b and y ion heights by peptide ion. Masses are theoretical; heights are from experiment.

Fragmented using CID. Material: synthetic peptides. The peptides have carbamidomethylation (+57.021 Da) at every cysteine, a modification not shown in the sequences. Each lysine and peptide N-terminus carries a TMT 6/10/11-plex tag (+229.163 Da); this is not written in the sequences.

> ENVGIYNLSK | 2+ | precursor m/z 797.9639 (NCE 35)
359.213 26 b1
376.276 29 y1
427.253 1 y5^2
463.308 39 y2
473.256 45 b2
561.840 1 y8^2
572.324 40 b3
576.392 29 y3
629.346 53 b4
690.435 46 y4
742.430 65 b5
853.498 94 y5
905.493 31 b6
966.582 17 y6
1019.536 34 b7
1023.604 100 y7
1122.672 23 y8
1132.620 23 b8
1219.652 16 b9
1236.715 38 y9

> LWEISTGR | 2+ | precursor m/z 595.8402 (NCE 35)
175.119 3 y1
232.140 2 y2
333.188 3 y3
343.254 37 b1
420.220 10 y4
529.334 19 b2
533.304 88 y5
658.376 100 b3
662.347 18 y6
771.460 37 b4
848.426 86 y7
858.492 24 b5
959.540 13 b6
1016.561 16 b7

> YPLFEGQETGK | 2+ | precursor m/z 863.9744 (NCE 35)
376.276 7 y1
393.234 56 b1
433.297 13 y2
490.286 5 b2
534.345 27 y3
562.793 2 y8^2
603.370 14 b3
619.335 2 y9^2
663.387 17 y4
667.861 28 y10^2
750.439 15 b4
791.446 5 y5
848.468 45 y6
879.481 22 b5
936.503 3 b6
977.510 22 y7
1064.561 6 b7
1124.578 19 y8
1193.604 11 b8
1237.663 4 y9
1294.652 3 b9
1334.715 100 y10
1351.673 2 b10